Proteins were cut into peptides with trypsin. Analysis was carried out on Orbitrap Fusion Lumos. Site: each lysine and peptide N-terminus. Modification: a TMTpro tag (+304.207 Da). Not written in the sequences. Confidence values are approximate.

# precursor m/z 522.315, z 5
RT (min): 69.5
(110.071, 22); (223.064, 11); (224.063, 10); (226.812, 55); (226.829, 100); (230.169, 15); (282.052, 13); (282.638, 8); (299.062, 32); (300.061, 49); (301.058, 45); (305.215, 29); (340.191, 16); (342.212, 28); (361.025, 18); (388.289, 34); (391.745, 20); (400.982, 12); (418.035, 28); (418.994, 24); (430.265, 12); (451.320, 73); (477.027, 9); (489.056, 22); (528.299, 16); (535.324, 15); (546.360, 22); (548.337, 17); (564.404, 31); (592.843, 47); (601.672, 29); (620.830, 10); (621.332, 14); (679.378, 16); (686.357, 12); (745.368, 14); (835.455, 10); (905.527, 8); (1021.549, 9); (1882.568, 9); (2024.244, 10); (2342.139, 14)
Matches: {"VAAHVWSADEKLQLK": "near certain"}
Modified residues: only the fixed ones
Elemental formula: C101[13C]21H198N24[15N]6O31
Calculated mass: 2606.5366 Da
Share of listed intensity explained: 29%
Bond coverage: 8 of 14
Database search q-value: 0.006
Measured neutral mass: 2606.539 Da
Assigned peaks: immonium H 110.07; whole tag 305.22; b4++ 342.21; b5++ 391.75; y1 451.32; b7++ 528.30; b3 546.36; y2 564.40; b11+++ 601.67; b9++ 621.33